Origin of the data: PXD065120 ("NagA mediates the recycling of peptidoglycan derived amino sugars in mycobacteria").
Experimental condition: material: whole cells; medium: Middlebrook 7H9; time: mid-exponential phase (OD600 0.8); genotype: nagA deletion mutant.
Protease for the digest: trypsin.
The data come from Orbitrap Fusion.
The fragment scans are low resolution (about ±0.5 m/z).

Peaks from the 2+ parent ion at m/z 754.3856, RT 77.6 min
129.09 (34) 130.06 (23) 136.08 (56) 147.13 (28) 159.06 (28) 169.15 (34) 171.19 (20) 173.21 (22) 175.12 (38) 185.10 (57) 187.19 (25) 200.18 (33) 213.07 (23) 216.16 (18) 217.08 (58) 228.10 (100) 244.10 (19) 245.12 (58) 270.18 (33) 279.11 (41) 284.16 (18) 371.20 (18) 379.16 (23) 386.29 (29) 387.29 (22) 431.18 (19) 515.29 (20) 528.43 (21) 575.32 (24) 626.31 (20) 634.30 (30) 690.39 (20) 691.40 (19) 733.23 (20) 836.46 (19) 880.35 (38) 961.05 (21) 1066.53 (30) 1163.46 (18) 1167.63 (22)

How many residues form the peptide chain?
Peptide length = 13 residues.

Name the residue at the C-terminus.
Lysine (K).

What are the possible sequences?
{"INLTSVFVDDQEK": "high, 99%"}

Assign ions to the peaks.
ion	m/z
b2	228.10
y7	880.35
y1-H2O	129.09
a2	200.18
y9	1066.53
y5	634.30
y3-H2O	386.29
y1	147.13
y10-H2O++	575.32
y10	1167.63
y6	733.23

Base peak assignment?
The peak at m/z 228.10 is assigned to b2, which represents the first 2 residues (IN), charge 1+.

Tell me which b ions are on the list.
b2.

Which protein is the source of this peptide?
Glyoxalase/bleomycin resistance protein/dioxygenase (MSMEI_5528, I7FSY6), residues 3 to 15.

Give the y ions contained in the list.
y1, y5, y6, y7, y9 and y10.